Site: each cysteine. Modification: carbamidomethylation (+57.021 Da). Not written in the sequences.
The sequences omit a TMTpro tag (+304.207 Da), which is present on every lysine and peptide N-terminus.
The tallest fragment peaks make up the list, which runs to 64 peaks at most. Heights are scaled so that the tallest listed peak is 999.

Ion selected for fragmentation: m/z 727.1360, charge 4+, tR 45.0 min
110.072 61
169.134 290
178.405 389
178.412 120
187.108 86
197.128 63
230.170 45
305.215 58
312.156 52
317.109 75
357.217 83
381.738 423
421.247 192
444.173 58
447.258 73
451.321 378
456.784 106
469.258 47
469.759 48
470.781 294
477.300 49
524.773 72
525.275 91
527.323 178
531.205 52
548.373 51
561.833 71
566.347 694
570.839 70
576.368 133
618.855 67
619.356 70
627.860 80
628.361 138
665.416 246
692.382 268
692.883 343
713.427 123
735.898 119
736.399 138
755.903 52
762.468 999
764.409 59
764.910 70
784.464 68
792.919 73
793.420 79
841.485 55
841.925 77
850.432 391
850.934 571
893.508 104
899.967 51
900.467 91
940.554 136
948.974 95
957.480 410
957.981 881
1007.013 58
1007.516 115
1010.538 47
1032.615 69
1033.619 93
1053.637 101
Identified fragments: 451.321 is y1 | 566.347 is y2 | 665.416 is y3 | 762.468 is y4 | 381.738 is y4^2+ | 893.508 is y5 | 447.258 is y5^2+ | 477.300 is b2 | 576.368 is b3 | 713.427 is b4 | 357.217 is b4^2+ | 784.464 is b5 | 841.485 is b6 | 421.247 is b6^2+ | 940.554 is b7 | 470.781 is b7^2+ | 1053.637 is b8 | 527.323 is b8^2+ | 570.839 is b9^2+ | 627.860 is b10^2+ | 692.382 is b11^2+ | 735.898 is b12^2+ | 764.409 is b13^2+ | 792.919 is b14^2+ | 850.432 is b15^2+ | 899.967 is b16^2+ | 957.480 is b17^2+ | 1007.013 is b18^2+ | 561.833 is b9-H2O^2+ | 618.855 is b10-H2O^2+ | 841.925 is b15-NH3^2+ | 948.974 is b17-NH3^2+ | 548.373 is a3 | 169.134 is internal PV-CO | 197.128 is internal PV | 312.156 is internal PVD | 317.109 is internal SGGD | 110.072 is H immonium | 305.215 is intact tag | 619.356 is b10-H2O^2+ 13C | 692.883 is b11^2+ 13C | 736.399 is b12^2+ 13C | 764.910 is b13^2+ 13C | 793.420 is b14^2+ 13C | 850.934 is b15^2+ 13C | 900.467 is b16^2+ 13C | 957.981 is b17^2+ 13C | 1007.516 is b18^2+ 13C
Assignment: TAVHAGVISNESGGDVDVMPVDK
Confidence: 0.99
Competing matches: none in contention
Theoretical neutral mass: 2904.5148 Da | Share of listed intensity explained: 86% | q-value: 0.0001 | Order taken from the database: T1-A2

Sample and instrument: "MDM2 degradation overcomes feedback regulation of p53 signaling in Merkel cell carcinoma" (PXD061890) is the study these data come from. The sample is from Homo sapiens. The proteins had been digested by trypsin. Acquisition: HCD on Orbitrap Fusion Lumos.